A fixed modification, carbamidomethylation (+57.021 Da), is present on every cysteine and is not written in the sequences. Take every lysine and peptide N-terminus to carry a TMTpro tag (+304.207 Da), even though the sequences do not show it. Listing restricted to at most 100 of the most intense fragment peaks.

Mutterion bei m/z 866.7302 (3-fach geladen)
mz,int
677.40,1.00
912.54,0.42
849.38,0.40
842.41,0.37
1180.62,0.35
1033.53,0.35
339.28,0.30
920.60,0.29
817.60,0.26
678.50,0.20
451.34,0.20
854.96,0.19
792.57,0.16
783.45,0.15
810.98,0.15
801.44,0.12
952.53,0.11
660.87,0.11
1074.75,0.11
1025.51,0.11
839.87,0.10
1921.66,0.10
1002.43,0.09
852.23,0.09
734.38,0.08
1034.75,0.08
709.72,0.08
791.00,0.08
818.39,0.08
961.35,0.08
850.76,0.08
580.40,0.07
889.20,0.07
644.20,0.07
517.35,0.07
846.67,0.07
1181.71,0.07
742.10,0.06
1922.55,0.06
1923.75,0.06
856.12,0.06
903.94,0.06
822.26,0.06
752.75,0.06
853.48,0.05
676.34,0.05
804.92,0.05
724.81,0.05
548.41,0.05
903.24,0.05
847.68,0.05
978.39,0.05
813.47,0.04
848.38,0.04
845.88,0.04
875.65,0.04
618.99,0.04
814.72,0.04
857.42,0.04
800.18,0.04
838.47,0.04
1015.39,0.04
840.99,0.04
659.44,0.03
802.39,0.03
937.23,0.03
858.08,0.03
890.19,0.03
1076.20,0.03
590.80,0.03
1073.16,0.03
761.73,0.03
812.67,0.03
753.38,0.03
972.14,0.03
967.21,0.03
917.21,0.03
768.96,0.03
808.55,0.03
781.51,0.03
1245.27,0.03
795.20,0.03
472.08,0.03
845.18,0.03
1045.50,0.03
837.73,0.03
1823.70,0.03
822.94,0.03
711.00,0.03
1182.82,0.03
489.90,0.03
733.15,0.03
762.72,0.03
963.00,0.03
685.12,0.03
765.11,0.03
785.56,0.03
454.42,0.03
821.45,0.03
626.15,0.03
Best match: DQEDGALFGS[+79.9663]DTEGDPEK
Confidence in the match: 95%
Modifications: phosphorylation on S10
Calculated monoisotopic mass: 2597.1667 Da
Precursor error: +0.8 ppm
Share of listed intensity explained: 55%
Backbone bonds with an ion: 7 of 17
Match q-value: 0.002
Protein: Iroquois-class homeodomain protein IRX-1 (Irx1, P81068)
Organism: Mus musculus
Observed mass: 2597.169 Da
Labelled peaks:
| m/z | ion |
|---|---|
| 339.28 | y3++ or b3++ |
| 451.34 | y1+ |
| 548.41 | b2+ |
| 580.40 | y2+ |
| 660.87 | y10-H3PO4++ |
| 677.40 | y3+ or b3+ |
| 734.38 | y11-H3PO4++ |
| 783.45 | y11++ |
| 791.00 | y12-H3PO4++ |
| 792.57 | y4+ or b4+ |
| 810.98 | b12++ |
| 839.87 | y12++ |
| 849.38 | y5+ or b5+ |
| 854.96 | b14-H3PO4++ or y14-H3PO4++ |
| 912.54 | b15-H3PO4++ or y15-H3PO4++ |
| 920.60 | b6+ |
| 952.53 | b15-H2O++ or y15-H2O++ |
| 978.39 | y6+ |
| 1025.51 | b17-H3PO4++ |
| 1033.53 | b7+ |
| 1074.75 | b17++ |
| 1180.62 | b8+ |
| 1181.71 | b8+ isotope |
| 1921.66 | b15+ or y15+ |

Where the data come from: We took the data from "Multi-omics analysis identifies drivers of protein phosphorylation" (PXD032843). The sample was sourced from Mus musculus. The sample: strain: Collaborative Cross strains (mixed in multiplex); material: kidney; treatment: fasted 6 hours; extract: Fe-NTA phosphopeptide enrichment; multiplexed samples: male and female mice of 58 Collaborative Cross strains plus pooled reference. Protein cleavage by Lys-C. MS2 fragmentation method: CID. Low-resolution MS/MS; allow 0.5 m/z on fragment masses.